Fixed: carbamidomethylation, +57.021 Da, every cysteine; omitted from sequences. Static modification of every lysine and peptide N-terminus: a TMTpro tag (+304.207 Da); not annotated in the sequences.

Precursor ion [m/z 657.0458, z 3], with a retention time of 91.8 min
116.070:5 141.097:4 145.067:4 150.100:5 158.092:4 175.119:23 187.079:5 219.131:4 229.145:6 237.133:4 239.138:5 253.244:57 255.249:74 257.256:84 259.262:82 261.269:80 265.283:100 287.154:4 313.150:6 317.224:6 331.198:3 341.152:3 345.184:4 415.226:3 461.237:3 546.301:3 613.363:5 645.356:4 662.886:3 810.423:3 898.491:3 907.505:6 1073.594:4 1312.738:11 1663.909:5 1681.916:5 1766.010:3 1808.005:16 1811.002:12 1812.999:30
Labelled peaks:
158.092  y1-NH3
175.119  y1
613.363  b7^2
645.356  y5
662.886  b8^2
1663.909  b11-H2O
1681.916  b11
Proposed peptide: GSSAADKVVEEIR
Confidence: 90%
Mods: only the fixed ones; Monoisotopic mass: 1968.1137 Da; Matched intensity: 7%; Backbone bonds with an ion: 4 of 12; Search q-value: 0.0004

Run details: Sample organism: Cricetulus griseus. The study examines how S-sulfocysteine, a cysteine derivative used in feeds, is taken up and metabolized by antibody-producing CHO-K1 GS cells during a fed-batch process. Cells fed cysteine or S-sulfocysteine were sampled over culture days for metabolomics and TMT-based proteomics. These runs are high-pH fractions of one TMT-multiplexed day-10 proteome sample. The sample: run type: fraction series; strain: CHO-K1 GS; material: cells; extract: tryptic peptides, high pH reversed-phase fraction; fraction: fraction 2. Protease for the digest: trypsin. Spectra were acquired on timsTOF Pro.